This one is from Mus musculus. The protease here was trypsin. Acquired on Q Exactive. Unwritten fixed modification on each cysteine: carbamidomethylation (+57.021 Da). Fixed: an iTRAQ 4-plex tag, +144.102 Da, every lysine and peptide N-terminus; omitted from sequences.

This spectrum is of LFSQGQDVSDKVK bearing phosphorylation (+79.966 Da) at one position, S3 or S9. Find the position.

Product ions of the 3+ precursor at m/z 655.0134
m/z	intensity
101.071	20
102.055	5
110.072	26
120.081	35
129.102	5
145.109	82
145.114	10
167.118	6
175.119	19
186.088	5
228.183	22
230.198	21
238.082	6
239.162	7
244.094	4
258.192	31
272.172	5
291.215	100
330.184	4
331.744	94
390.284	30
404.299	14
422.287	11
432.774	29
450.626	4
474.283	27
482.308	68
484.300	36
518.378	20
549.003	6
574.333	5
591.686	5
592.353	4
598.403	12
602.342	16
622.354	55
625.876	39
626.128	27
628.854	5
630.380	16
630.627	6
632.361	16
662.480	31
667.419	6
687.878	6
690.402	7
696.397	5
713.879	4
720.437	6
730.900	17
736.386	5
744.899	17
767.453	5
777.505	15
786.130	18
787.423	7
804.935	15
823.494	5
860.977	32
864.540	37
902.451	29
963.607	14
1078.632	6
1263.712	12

The site is S3: LFS(ph)QGQDVSDKVK. The assignment to S3 agrees with y5++ at 432.774, y6++ at 482.308 and y5+ at 864.540, while the assignment to S9 does not.

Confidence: 0.99
Peak identities:
  101.071 imm(Q)
  120.081 imm(F)
  145.109 tag ion
  186.088 internal-QG
  230.198 a1+
  244.094 internal-QD
  258.192 b1+
  291.215 y1+
  331.744 y3++
  390.284 y2+
  432.774 y5++
  474.283 b3-H3PO4+
  482.308 y6++
  574.333 internal-VSDK
  602.342 b4-H3PO4+
  622.354 parent-H3PO4+++
  632.361 y9++
  662.480 y3+
  687.878 y10-NH3++
  696.397 y10++
  730.900 y11-H3PO4++
  777.505 y4+
  787.423 b6-H3PO4+
  864.540 y5+
  902.451 b7-H3PO4+
  963.607 y6+
  1078.632 y7+
  1263.712 y9+